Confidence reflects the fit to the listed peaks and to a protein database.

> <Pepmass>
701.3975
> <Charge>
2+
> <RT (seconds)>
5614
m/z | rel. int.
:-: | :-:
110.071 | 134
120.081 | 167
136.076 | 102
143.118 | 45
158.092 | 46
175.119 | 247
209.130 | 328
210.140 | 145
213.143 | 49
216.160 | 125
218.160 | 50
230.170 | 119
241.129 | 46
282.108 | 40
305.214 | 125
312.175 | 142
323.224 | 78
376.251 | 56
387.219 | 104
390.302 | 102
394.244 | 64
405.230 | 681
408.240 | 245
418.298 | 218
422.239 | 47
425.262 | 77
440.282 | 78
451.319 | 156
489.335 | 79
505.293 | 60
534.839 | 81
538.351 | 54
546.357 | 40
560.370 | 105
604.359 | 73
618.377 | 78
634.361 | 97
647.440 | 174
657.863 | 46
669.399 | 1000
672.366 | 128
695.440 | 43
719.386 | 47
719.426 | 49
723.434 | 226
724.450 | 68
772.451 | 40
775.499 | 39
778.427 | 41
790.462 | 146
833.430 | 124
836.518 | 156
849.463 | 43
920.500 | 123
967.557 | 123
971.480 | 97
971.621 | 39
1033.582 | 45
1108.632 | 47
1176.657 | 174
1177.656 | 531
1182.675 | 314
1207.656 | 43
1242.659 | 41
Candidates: {"(+304.21)-LAAYLMLM(+15.99)R": "90%", "(+304.21)-LAAYLM(+15.99)LMR": "5%"}
The doubt is over which residue is modified.
PTMs: a TMTpro tag on the N-terminus and oxidation on M8
Chemical formula: C57[13C]7H109N13[15N]2O15S2
Calculated monoisotopic mass: 1400.7845 Da
Share of listed intensity explained: 33%
Backbone bonds with an ion: 7 of 8
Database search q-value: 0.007
Neutral mass: 1400.780 Da
Annotation for the first candidate: 175.119: y1, 418.298: b1, 489.335: b2, 560.370: b3, 723.434: b4, 836.518: b5, 967.557: b6, 158.092: y1-NH3, 778.427: y6-CH4SO, 849.463: y7-CH4SO, 920.500: y8-CH4SO, 390.302: a1, 695.440: a4, 669.399: parent-CH4SO^2+, 136.076: imm. Y, 305.214: intact tag

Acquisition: Derived from Homo sapiens. The peptides come from proteins digested with trypsin. The measurements used Orbitrap Exploris 480 as the mass spectrometer and HCD for fragmentation.